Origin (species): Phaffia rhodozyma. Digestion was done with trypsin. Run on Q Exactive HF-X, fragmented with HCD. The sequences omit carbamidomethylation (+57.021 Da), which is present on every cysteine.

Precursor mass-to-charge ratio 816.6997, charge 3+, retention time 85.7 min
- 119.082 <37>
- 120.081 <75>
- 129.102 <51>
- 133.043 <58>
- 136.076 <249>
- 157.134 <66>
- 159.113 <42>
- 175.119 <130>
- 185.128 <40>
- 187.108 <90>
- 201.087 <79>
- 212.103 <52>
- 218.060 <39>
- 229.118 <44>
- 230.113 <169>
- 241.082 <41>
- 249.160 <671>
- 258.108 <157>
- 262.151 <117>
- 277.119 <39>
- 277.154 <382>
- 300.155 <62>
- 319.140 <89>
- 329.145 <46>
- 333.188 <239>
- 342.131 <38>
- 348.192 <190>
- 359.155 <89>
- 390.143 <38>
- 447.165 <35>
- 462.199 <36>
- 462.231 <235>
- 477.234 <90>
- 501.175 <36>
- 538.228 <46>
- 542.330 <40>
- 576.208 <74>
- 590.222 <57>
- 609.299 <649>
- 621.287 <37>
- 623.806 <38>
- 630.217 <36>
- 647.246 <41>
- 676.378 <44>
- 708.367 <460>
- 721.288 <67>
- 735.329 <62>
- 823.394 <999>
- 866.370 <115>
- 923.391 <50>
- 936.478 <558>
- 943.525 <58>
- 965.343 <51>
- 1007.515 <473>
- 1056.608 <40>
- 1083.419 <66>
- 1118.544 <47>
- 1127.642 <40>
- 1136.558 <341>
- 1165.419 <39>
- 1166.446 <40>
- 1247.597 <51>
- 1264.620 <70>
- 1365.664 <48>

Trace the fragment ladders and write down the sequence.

The precursor ion at m/z 816.6997 carries charge 3+, so its neutral mass is 2447.077 Da.

The y-ion series, read from the C-terminus, with a start of 19.018 (water plus a proton):
y1 175.119: +156.101 = R
y2 262.151: +87.032 = S
y3 333.188: +71.037 = A
y4 462.231: +129.043 = E
y5 609.299: +147.068 = F
y6 708.367: +99.068 = V
y7 823.394: +115.027 = D
y8 936.478: +113.084 = L/I
y9 1007.515: +71.037 = A
y10 1136.558: +129.043 = E
y11 1264.620: +128.062 = Q
y12 1365.664: +101.044 = T
The whole peptide (MH+) lies 1082.42 above the last y ion, matching residues left unassigned

b series | from N-terminus | start H+ (1.007):
b2 277.154: +276.147 = possibly L/I + Y (order not shown)
b3 348.192: +71.038 = A
b4 477.234: +129.042 = E
b6 621.287: +144.053 = possibly G + S (order not shown)
b7 735.329: +114.042 = N
b8 866.370: +131.041 = M
b9 923.391: +57.021 = G
b10 1083.419: +160.028 = C(+57.02)

Reading, N- to C-terminus: [276.147]AE[144.053]NMGCTQEALDVFEASR (unresolved stretches are given as masses). I and L are not distinguished.

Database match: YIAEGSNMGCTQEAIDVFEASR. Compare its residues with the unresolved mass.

YI accounts for the 276.147 gap (calc. 276.147).
GS accounts for the 144.053 gap (calc. 144.053).
Total: 2447.073 Da calculated, 2447.077 Da from the precursor.

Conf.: confident, 99%
Peak identities:
175.119: y1+
262.151: y2+
333.188: y3+
462.231: y4+
609.299: y5+
708.367: y6+
823.394: y7+
936.478: y8+
1007.515: y9+
1136.558: y10+
1264.620: y11+
1365.664: y12+
277.154: b2+
348.192: b3+
477.234: b4+
621.287: b6+
735.329: b7+
866.370: b8+
923.391: b9+
1083.419: b10+
1118.544: y10-H2O+
1247.597: y11-NH3+
623.806: y11-H2O++
249.160: a2+
157.134: int IA-CO
185.128: int IA
201.087: int AE
212.103: int TQ-H2O
218.060: int GC
229.118: int ID
230.113: int TQ
258.108: int QE
277.119: int FE
300.155: int AID
329.145: int QEA
359.155: int TQE
390.143: int CTQ
447.165: int GCTQ
120.081: imm. F
133.043: imm. C(cam)
136.076: imm. Y